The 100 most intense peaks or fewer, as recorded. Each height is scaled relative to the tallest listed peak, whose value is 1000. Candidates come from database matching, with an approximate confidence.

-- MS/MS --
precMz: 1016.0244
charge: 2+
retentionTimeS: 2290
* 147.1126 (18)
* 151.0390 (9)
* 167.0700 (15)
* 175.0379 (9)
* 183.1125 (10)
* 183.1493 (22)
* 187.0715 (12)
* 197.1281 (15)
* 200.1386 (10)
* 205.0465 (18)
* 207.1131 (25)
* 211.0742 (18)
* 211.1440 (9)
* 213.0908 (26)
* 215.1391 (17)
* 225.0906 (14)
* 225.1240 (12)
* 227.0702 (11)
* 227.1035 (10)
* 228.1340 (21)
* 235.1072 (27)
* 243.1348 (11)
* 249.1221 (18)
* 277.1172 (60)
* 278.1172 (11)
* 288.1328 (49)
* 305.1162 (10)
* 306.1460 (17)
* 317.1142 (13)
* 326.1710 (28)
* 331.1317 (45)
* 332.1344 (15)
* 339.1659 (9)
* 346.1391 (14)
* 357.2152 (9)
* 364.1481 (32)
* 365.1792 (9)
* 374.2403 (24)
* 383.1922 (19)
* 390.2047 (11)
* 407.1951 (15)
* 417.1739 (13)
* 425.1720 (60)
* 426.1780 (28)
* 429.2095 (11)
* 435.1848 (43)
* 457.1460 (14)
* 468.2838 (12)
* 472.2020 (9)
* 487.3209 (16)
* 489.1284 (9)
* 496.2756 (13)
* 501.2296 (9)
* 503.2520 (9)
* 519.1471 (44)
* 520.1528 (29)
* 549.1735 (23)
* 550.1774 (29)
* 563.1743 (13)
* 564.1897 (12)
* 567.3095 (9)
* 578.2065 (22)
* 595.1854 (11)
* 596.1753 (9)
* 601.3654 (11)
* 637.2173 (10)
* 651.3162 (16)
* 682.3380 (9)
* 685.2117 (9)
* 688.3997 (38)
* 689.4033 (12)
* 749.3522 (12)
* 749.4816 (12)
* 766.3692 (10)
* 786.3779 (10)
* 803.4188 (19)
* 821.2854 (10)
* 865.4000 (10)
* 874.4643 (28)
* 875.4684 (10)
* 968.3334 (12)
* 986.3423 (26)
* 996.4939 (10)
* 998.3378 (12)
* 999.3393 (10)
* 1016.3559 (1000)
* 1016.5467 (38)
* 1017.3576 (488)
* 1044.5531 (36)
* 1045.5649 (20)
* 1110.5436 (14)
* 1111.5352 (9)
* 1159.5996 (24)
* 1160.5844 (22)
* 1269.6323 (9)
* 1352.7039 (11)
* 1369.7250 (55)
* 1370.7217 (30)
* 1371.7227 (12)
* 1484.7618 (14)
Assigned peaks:
147.1126  y1
374.2403  y3
487.3209  y4
601.3654  y5
688.3997  y6
803.4188  y7
874.4643  y8
1044.5531  y10
1159.5996  y11
1369.7250  y13
306.1460  b3
435.1848  b4
357.2152  y3-NH3
1352.7039  y13-NH3
288.1328  b3-H2O
417.1739  b4-H2O
326.1710  int. PLD
346.1391  int. SFE-H2O
364.1481  int. SFE
383.1922  int. PLDG
390.2047  int. FEL
429.2095  int. SNLN
496.2756  int. PLDGL
567.3095  int. PLDGLA
689.4033  y6 isotope
875.4684  y8 isotope
1045.5649  y10 isotope
1370.7217  y13 isotope
1371.7227  y13 2nd isotope
Possible identities:
1) ASFELNPLDGLADSNLNIK - 99%
Modified residues: none
Error: +1.1 ppm
Cleavages seen: 12 of 18
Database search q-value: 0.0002
From protein: Intermembrane lipid transfer protein VPS13 (VPS13, Q07878)
Position in protein: 608-626
Species: Saccharomyces cerevisiae
Observed mass: 2030.034 Da

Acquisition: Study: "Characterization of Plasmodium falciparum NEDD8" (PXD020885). The sample analysed here came from Saccharomyces cerevisiae. Recorded for this sample: strain: BY4741; material: anti-HA immunoprecipitate of cell lysate; genotype: rub1 deletion expressing HA-tagged P. falciparum NEDD8; treatment: anti-HA immunoprecipitation; medium: YPD; extract: in-gel tryptic digest. Proteins were proteolysed with trypsin. Instrument: Q Exactive HF; fragmentation: HCD.